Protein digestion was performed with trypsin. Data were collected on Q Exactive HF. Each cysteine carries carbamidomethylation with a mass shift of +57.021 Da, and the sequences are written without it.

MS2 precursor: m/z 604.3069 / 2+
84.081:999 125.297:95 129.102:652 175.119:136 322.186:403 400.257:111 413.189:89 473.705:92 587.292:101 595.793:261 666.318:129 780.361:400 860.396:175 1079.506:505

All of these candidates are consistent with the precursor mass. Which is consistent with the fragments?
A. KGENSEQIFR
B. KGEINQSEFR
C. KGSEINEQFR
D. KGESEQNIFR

B

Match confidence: 99%
Fragment matches: 84.081: imm. K-NH3 | 175.119: y1 | 322.186: y2 | 595.793: prec-NH3^2+ | 666.318: y5 | 780.361: y6 | 1079.506: y9